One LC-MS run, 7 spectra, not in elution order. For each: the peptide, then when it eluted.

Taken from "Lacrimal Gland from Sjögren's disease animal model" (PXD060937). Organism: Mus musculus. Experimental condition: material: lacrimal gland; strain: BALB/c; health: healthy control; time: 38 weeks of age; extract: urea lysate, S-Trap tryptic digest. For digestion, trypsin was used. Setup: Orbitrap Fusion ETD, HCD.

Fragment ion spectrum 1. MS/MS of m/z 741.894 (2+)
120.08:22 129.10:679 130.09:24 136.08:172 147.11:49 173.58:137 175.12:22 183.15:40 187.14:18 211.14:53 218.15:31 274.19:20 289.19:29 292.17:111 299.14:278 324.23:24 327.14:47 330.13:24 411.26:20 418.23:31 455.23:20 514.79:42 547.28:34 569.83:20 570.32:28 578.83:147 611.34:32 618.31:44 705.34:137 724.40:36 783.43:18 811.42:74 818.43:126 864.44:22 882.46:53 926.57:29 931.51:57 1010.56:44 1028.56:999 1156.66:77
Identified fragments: 129.10 y1-H2O, 130.09 y1-NH3, 136.08 Imm-Y, 147.11 y1, 183.15 internal-PL-CO, 211.14 internal-PL, 218.15 y2, 289.19 y3, 292.17 internal-YK, 299.14 a2, 324.23 internal-PLL, 327.14 b2, 330.13 internal-AEE, 411.26 internal-PLLS, 418.23 y4, 455.23 b3, 514.79 y10 2+, 547.28 y5, 569.83 y11-H2O 2+, 570.32 y11-NH3 2+, 578.83 y11 2+, 611.34 internal-PLLSAE, 618.31 y6, 705.34 y7, 818.43 y8, 931.51 y9, 1010.56 y10-H2O, 1028.56 y10, 1156.66 y11
What it could be:
- YYKPLLSAEEAAK, probability 99%
Eluted at 46.1 min

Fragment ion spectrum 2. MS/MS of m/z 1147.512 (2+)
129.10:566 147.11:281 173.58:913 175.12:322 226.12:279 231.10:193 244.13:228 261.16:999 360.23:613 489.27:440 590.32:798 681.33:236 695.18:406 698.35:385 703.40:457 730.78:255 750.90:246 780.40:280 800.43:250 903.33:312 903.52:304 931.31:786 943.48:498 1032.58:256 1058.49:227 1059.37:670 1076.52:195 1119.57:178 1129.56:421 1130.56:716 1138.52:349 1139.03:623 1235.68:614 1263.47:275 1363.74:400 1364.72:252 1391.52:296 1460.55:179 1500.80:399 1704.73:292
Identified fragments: 129.10 y1-H2O, 147.11 y1, 231.10 internal-TE, 244.13 y2-NH3, 261.16 y2, 360.23 y3, 489.27 y4, 590.32 y5, 695.18 b8, 703.40 y6, 730.78 b15-H2O 2+, 750.90 y13 2+, 800.43 y14 2+, 903.52 y8, 931.31 b10, 943.48 y18 2+, 1059.37 b11, 1138.52 prec-H2O 2+, 1139.03 prec-NH3 2+, 1235.68 y11, 1263.47 b13, 1363.74 y12, 1391.52 b14, 1460.55 b15-H2O, 1500.80 y13, 1704.73 b17
What it could be:
- C(mmts)SGN(deam)GGGDVHQGFQSLLTEVNK, probability 95%
Eluted at 64.6 min

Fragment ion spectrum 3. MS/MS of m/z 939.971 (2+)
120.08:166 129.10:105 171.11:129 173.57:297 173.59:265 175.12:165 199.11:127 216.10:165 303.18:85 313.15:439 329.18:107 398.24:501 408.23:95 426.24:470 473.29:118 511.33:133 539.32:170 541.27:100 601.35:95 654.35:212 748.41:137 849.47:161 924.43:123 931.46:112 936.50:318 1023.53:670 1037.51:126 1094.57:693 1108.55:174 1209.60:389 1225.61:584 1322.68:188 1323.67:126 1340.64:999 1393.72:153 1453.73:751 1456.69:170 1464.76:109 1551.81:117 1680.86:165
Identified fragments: 120.08 Imm-F, 171.11 a2, 175.12 y1, 199.11 b2, 216.10 internal-TGG, 303.18 y2, 313.15 b4, 329.18 internal-TGGI, 398.24 a5, 408.23 b5-H2O, 426.24 b5, 473.29 y4, 511.33 a6, 539.32 b6, 601.35 y5, 654.35 b7, 748.41 y6, 849.47 y7, 931.46 prec-NH3 2+, 936.50 y8, 1023.53 y9, 1094.57 y10, 1225.61 y11, 1340.64 y12, 1453.73 y13, 1680.86 y16
What it could be:
- PTGGIIDMASSTFQGIQR, probability 99%
Eluted at 75.0 min

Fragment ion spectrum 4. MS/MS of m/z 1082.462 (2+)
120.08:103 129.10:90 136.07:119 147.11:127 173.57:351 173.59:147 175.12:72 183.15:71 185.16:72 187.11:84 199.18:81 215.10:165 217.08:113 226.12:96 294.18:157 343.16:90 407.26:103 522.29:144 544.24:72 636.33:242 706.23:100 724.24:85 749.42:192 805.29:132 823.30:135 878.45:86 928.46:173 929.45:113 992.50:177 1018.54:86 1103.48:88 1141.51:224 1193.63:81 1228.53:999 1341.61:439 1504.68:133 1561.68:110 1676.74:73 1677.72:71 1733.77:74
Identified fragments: 120.08 Imm-F, 129.10 y1-H2O, 136.07 Imm-Y, 147.11 y1, 187.11 a2, 215.10 b2, 217.08 internal-DT, 294.18 y2, 343.16 internal-LND, 407.26 y3, 522.29 y4, 636.33 y5, 749.42 y6, 805.29 b8-H2O, 823.30 b8, 878.45 y7, 992.50 y8, 1141.51 y9, 1228.53 y10, 1341.61 y11, 1504.68 y12, 1561.68 y13, 1676.74 y14, 1733.77 y15
What it could be:
- VDTDGN(deam)GYISC(mmts)NELNDLFK, probability 95%
Eluted at 96.0 min

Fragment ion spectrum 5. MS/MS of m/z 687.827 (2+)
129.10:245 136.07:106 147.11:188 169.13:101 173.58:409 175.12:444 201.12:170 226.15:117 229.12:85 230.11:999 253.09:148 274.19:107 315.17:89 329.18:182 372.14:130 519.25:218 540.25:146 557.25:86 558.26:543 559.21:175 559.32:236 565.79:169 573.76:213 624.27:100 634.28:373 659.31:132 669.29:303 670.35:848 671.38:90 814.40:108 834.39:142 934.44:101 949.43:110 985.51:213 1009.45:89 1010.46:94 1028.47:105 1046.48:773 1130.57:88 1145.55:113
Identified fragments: 129.10 y1-H2O, 147.11 y1, 230.11 b2, 329.18 b3, 519.25 y6, 634.28 y7, 834.39 y9, 949.43 y10, 1028.47 y11-H2O, 1046.48 y11, 1145.55 y12
What it could be:
- TQVPDTVN(deam)GGNSGK, probability 99%
Eluted at 26.6 min

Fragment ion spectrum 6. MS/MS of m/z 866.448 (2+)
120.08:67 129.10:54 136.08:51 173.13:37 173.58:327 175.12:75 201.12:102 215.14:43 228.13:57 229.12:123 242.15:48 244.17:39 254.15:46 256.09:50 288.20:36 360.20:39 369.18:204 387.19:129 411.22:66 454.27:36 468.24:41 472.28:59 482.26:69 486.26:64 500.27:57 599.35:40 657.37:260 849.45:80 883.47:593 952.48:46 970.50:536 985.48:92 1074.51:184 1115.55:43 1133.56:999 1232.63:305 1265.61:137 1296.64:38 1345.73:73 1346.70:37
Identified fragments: 136.08 Imm-Y, 175.12 y1, 201.12 a2, 229.12 b2, 360.20 y3, 369.18 b4-H2O, 387.19 b4, 472.28 a5, 482.26 b5-H2O, 500.27 b5, 599.35 b6, 657.37 y6, 883.47 y8, 952.48 y9-H2O, 970.50 y9, 1115.55 y10-H2O, 1133.56 y10, 1232.63 y11, 1345.73 y12
What it could be:
- LDASLVYSPEPSLANR, probability 99%
Eluted at 61.9 min

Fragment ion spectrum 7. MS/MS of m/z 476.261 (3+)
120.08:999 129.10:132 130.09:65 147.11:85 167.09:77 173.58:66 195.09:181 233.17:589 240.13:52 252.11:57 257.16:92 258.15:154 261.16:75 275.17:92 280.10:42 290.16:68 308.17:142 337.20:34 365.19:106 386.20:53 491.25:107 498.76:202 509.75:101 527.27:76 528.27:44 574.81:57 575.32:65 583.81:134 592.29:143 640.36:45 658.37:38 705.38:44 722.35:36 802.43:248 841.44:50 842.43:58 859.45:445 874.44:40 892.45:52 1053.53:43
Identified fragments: 120.08 Imm-F, 129.10 y1-H2O, 130.09 y1-NH3, 147.11 y1, 167.09 internal-GH-CO, 195.09 internal-GH, 233.17 a2, 252.11 internal-GHG, 257.16 y2-H2O, 258.15 y2-NH3, 261.16 b2, 275.17 y2, 308.17 internal-LGH, 365.19 internal-LGHG, 386.20 y3-H2O, 491.25 y4, 498.76 y9 2+, 527.27 y10 2+, 528.27 internal-PLTSE, 574.81 y11-H2O 2+, 583.81 y11 2+, 592.29 y5, 640.36 y12 2+, 705.38 y6, 802.43 y7, 841.44 y8-H2O, 842.43 y8-NH3, 859.45 y8, 1053.53 y10
What it could be:
- FILGHGPLTSEQK, probability 99%
Eluted at 60.7 min